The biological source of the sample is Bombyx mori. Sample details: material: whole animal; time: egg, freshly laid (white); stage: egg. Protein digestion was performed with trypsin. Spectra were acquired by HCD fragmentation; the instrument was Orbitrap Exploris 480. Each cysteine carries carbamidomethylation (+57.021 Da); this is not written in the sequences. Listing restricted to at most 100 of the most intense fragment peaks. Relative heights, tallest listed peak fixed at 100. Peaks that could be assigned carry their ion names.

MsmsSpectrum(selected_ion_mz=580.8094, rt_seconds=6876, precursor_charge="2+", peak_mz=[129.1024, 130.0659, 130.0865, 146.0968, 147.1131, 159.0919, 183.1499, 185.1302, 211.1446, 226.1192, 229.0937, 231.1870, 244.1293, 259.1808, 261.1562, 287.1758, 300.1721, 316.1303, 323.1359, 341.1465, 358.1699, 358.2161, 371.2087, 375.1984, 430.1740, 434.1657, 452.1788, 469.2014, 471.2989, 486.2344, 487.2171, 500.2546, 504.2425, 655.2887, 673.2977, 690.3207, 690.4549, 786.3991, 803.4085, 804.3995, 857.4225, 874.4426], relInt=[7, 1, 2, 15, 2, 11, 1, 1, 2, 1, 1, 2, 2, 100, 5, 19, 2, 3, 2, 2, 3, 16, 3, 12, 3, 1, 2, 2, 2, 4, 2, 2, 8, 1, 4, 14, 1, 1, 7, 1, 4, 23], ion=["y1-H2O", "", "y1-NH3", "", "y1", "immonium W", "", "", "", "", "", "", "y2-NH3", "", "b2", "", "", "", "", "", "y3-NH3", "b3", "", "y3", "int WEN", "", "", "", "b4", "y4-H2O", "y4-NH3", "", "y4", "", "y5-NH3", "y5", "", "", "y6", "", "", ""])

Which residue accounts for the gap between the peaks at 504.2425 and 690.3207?
A residue mass of 186.0793, that of tryptophan (W), matches the observed gap of 186.0782.

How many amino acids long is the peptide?
The peptide has 9 residues.

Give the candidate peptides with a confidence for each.
FIPLWENNK
Probability correct: 0.99